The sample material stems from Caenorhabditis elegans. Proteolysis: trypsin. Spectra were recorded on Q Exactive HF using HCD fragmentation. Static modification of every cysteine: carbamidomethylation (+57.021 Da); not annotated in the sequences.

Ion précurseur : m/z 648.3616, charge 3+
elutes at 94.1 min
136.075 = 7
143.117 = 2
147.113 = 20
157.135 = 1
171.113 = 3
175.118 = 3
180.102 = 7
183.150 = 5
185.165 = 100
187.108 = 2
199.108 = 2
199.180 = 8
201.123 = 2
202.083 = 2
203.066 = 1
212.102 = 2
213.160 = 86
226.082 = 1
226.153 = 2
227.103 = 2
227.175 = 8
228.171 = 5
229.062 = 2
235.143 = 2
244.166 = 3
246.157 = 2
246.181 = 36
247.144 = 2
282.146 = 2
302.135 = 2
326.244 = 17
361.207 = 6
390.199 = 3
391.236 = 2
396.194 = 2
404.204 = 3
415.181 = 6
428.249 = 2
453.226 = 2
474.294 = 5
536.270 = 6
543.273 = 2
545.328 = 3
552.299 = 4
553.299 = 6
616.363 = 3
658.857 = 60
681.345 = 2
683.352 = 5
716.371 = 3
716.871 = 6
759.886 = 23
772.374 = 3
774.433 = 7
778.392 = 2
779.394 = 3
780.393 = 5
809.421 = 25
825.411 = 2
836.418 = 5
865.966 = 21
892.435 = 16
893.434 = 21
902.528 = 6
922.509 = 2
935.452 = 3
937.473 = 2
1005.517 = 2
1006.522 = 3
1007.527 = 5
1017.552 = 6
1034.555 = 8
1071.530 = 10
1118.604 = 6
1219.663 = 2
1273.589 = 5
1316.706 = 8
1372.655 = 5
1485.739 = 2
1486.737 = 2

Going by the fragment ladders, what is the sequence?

Precursor neutral mass is 1942.063 Da (m/z 648.3616, charge state 3+).

Start at 19.018 (water plus a proton) and follow the y series from the C-terminus:
y1 147.113: +128.095 = K
y2 246.181: +99.068 = V
y3 361.207: +115.026 = D
y4 474.294: +113.087 = L/I
y5 545.328: +71.034 = A
y6 616.363: +71.035 = A
y8 774.433: +158.070 = maybe A + S, or G + T; order not shown
y9 902.528: +128.095 = K
y10 1017.552: +115.024 = D
y11 1118.604: +101.052 = T
y12 1219.663: +101.059 = T
y13 1316.706: +97.043 = P
From the last y ion to the whole peptide (MH+): 626.36 = residues left unassigned

b ions in order from the N-terminus, measured from a proton (1.007):
b2 213.160: +212.153 = maybe L/I + V; order not shown
b3 326.244: +113.084 = L/I

Given the precursor mass, the b ion at 326.244 and the y ion at 1316.706 break bonds that are 301.13 apart: residues left unassigned

Result: [212.153 Da]L[301.13 Da]PTTDK[158.070 Da]AALDVK, incomplete where a mass is shown. L = Leu or Ile.

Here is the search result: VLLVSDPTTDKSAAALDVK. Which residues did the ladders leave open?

VL weighs 212.152, for the gap of 212.153.
VSD weighs 301.127, for the gap of 301.13.
SA weighs 158.069, for the gap of 158.070.
Its calculated mass is 1942.062 Da, and the precursor gives 1942.063.

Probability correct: 99%
Annotated peaks: 147.113 is y1; 246.181 is y2; 361.207 is y3; 474.294 is y4; 545.328 is y5; 616.363 is y6; 774.433 is y8; 902.528 is y9; 1017.552 is y10; 1118.604 is y11; 1219.663 is y12; 1316.706 is y13; 658.857 is y13++; 716.371 is y14++; 759.886 is y15++; 809.421 is y16++; 865.966 is y17++; 922.509 is y18++; 213.160 is b2; 326.244 is b3; 185.165 is a2; 171.113 is int(PT-CO); 187.108 is int(VS); 199.108 is int(PT); 199.180 is int(LL-CO); 203.066 is int(SD); 227.175 is int(LL); 302.135 is int(VSD); 415.181 is int(DPTT); 543.273 is int(PTTDK)
Apparently also in the isolation window: KVYTSNNQLGGPEVMFR [z=3] - 175.118 is y1; 228.171 is b2; 391.236 is b3; 453.226 is y3; 552.299 is y4; 778.392 is y6; 892.435 is y8; 935.452 is b8; 1005.517 is y9